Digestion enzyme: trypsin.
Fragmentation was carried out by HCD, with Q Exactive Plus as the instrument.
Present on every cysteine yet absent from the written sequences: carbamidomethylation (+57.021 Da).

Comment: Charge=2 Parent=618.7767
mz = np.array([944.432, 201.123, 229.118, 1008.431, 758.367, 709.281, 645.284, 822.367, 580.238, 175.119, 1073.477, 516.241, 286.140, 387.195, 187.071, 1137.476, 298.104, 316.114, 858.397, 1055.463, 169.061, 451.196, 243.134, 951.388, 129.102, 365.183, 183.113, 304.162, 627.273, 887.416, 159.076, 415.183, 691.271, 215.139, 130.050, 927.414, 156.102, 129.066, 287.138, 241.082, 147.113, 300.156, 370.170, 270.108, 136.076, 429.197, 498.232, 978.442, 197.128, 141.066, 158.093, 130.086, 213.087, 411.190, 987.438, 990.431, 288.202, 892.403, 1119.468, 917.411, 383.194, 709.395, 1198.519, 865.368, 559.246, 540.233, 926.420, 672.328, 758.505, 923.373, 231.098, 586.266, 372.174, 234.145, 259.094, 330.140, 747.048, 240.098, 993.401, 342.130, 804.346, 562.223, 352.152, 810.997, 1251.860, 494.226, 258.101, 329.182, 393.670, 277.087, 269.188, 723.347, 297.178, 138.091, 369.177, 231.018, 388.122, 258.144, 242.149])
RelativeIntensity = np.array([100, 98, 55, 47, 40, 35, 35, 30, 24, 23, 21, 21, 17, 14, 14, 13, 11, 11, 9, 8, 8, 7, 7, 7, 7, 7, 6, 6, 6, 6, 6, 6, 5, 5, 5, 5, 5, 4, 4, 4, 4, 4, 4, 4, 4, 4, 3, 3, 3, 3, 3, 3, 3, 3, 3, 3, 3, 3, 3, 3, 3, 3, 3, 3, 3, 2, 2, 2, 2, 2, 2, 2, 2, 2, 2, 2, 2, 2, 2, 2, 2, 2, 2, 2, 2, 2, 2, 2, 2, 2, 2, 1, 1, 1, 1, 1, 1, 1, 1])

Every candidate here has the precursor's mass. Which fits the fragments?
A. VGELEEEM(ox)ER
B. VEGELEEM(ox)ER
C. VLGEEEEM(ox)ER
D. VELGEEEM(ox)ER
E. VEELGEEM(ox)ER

VEGELEEM(ox)ER (B).

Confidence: 99%
Ions assigned: 158.093 = y1-NH3 | 159.076 = EG-CO internal | 169.061 = EG-H2O internal | 175.119 = y1 | 187.071 = EG internal | 201.123 = a2 | 215.139 = EL-CO internal | 229.118 = b2 | 231.098 = EE-CO internal | 241.082 = EE-H2O internal | 243.134 = EL internal | 258.144 = a3 | 259.094 = EE internal | 277.087 = EM(ox) internal | 286.140 = b3 | 287.138 = y2-NH3 | 298.104 = EGE-H2O internal | 300.156 = GEL internal | 304.162 = y2 | 316.114 = EGE internal | 372.174 = ELE internal | 415.183 = b4 | 429.197 = EGEL internal | 451.196 = y3 | 516.241 = y4-CH4SO | 580.238 = y4 | 645.284 = y5-CH4SO | 691.271 = y5-H2O | 709.281 = y5 | 758.367 = y6-CH4SO | 822.367 = y6 | 887.416 = y7-CH4SO | 944.432 = y8-CH4SO | 1008.431 = y8 | 1073.477 = y9-CH4SO | 1119.468 = y9-H2O | 1137.476 = y9